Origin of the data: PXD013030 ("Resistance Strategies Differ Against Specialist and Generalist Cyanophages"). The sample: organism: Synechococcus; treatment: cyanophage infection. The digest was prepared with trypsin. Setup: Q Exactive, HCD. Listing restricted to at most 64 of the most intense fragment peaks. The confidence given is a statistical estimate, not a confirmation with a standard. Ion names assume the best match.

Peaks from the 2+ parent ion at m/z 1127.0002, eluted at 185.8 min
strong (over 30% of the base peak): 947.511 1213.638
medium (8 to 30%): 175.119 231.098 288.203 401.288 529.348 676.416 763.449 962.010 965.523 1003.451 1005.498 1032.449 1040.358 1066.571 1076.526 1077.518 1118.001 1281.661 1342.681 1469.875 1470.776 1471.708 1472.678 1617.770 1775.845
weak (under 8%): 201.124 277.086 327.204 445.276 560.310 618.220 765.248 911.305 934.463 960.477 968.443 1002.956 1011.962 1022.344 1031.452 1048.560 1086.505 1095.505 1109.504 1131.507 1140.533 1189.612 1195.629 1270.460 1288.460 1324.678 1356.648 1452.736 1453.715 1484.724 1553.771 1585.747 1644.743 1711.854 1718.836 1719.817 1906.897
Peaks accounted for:
- 175.119: y1
- 288.203: y2
- 401.288: y3
- 529.348: y4
- 676.416: y5
- 763.449: y6
- 965.523: y7
- 1066.571: y8
- 1213.638: y9
- 1342.681: y10
- 1617.770: y12
- 1718.836: y13
- 1775.845: y14
- 968.443: y15++
- 1011.962: y16++
- 231.098: b2
- 1040.358: b9
- 947.511: y7-H2O
- 1048.560: y8-H2O
- 1195.629: y9-H2O
- 1324.678: y10-H2O
- 1452.736: y11-H2O
- 1453.715: y11-NH3
- 1553.771: y12-CH4SO
- 1711.854: y14-CH4SO
- 1002.956: y16-H2O++
- 1003.451: y16-NH3++
- 618.220: b6-H2O
- 765.248: b7-H2O
- 1118.001: parent-H2O++
ID: TESC(cam)GTM(ox)QEFTW(ox)SFQLLR
Certainty: 90%
Elemental formula: C97H145N25O33S2
Precursor error: -0.9 ppm
Cleavages seen: 15 of 17
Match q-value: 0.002
Measured neutral mass: 2251.986 Da
Order taken from the database: T1-E2, M7-Q8